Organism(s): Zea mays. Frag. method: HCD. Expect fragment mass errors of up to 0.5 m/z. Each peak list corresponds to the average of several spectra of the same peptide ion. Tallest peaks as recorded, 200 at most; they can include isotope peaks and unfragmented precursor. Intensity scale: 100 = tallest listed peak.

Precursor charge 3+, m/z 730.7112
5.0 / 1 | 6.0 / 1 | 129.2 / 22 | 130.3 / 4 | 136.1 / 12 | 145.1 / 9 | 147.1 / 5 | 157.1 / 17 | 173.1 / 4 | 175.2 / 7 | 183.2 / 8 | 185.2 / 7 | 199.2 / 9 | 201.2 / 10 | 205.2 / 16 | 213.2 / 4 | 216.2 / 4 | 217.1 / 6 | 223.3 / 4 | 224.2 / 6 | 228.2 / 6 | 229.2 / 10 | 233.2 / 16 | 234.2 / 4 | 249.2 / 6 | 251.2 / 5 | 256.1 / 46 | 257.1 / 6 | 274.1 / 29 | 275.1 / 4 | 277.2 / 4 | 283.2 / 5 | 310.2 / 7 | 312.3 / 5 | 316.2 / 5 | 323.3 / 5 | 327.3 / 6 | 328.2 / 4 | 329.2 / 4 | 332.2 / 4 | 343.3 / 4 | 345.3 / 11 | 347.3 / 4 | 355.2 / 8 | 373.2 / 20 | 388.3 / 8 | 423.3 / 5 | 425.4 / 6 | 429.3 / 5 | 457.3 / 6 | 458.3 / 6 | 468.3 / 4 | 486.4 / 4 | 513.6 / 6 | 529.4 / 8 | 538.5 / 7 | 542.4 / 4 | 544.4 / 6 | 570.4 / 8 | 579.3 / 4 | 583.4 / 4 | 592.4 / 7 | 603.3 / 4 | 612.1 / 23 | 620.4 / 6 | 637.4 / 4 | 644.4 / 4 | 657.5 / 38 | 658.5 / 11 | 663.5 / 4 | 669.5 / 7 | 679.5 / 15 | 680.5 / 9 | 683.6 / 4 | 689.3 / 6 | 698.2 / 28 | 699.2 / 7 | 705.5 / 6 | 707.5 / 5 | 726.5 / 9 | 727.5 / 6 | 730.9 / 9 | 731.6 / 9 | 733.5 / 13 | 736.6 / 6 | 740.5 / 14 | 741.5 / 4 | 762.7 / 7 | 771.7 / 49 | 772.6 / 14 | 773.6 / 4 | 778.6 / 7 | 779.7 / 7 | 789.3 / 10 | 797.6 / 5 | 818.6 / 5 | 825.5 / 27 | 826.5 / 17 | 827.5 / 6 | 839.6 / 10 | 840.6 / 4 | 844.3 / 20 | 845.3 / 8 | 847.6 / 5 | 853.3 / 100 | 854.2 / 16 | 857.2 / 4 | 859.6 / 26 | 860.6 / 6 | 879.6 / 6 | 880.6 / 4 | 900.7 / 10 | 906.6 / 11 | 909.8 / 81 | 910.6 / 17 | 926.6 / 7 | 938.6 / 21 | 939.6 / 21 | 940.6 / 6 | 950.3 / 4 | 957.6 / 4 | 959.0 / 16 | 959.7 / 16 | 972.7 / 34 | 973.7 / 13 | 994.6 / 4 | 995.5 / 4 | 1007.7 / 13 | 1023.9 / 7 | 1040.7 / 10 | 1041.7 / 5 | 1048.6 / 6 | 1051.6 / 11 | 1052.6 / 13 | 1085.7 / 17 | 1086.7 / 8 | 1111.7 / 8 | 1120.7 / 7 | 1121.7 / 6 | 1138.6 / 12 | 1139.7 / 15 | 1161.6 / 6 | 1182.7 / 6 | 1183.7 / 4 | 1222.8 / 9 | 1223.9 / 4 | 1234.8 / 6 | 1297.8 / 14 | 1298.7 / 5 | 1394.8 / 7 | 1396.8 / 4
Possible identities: {"GSEVIYFGDHLLSDLRGPSK": "99%"}
Modifications: none
Chemical formula: C98H152N26O31
Calculated mass: 2189.1117 Da
Intensity explained: 42%
Bonds covered: 16 of 19
Fragment ions: y1-H2O at 129.2; immonium Y at 136.1; b2 at 145.1; y1 at 147.1; y2-H2O at 216.2; b3 at 274.1; a4 at 345.3; b4 at 373.2; y4 at 388.3; b5-H2O at 468.3; b5 at 486.4; y5 at 544.4; y11++ at 612.1; y6 at 657.5; y6 isotope at 658.5; y12++ at 669.5; y13++ at 698.2; y14++ at 771.7; y7 at 772.6; y7 isotope at 773.6; a8 at 825.5; y15++ at 853.3; y8 at 859.6; y8 isotope at 860.6; y16-H2O++ at 900.7; y16++ at 909.8; y17++ at 959.0; y9 at 972.7; y9 isotope at 973.7; y10 at 1085.7; y10 isotope at 1086.7; y11 at 1222.8; y11 isotope at 1223.9; y13 at 1394.8